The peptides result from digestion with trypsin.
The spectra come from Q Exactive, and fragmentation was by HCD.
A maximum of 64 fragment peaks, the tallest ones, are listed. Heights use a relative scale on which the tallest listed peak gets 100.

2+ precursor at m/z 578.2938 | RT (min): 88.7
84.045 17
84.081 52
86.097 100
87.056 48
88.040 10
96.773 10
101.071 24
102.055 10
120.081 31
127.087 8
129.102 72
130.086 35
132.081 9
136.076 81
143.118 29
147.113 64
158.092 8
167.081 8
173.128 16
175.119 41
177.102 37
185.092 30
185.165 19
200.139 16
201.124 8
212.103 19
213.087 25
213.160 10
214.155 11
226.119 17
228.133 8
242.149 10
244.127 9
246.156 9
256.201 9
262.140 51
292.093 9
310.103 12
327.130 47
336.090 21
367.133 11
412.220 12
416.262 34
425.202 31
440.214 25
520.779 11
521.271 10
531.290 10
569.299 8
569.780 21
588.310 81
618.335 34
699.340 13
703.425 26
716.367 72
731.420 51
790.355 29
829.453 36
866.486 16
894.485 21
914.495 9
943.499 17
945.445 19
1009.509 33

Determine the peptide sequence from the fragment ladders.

With m/z 578.2938 and charge 2+, the precursor has a neutral mass of 1154.573 Da.

y series, reading in from the C-terminus, initial value water plus a proton (19.018):
y1 175.119: +156.101 = R
y2 246.156: +71.037 = A
y4 416.262: +170.106 = a gap that may be A + V, or G + L/I (this step gives no order)
y5 531.290: +115.028 = D
y6 588.310: +57.020 = G
y7 716.367: +128.057 = Q
y8 829.453: +113.086 = L/I
y9 943.499: +114.046 = N
From the end of the y ladder to the whole peptide (MH+): 212.08 = a gap that may be D + P (this step gives no order)

b ions: N-terminus first, starting mass one proton (1.007):
b2 213.087: +212.080 = a gap that may be D + P (this step gives no order)
b3 327.130: +114.043 = N
b4 440.214: +113.084 = L/I

Sequence with mass gaps: [212.080]NLQGD[170.106]AR. Leu and Ile weigh the same, so both are written L.

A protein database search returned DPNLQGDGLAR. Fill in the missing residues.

DP accounts for the 212.080 gap (calc. 212.080).
GL accounts for the 170.106 gap (calc. 170.106).
Its calculated mass is 1154.568 Da, and the precursor gives 1154.573.

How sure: firm
Interpreted peaks: imm L/I = 86.097, y6 = 588.310, y7 = 716.367, imm N = 87.056, b3 = 327.130, y1 = 175.119, y8 = 829.453, y4 = 416.262, a2 = 185.092, b4 = 440.214, b2 = 213.087, imm Q = 101.071, p-NH3^2+ = 569.780, y9 = 943.499, imm Q-NH3 = 84.045, y7-NH3 = 699.340, a4 = 412.220, b3-NH3 = 310.103, y10^2+ = 520.779, a1 = 88.040, y5 = 531.290, internal-GLA = 242.149, y2 = 246.156, y1-NH3 = 158.092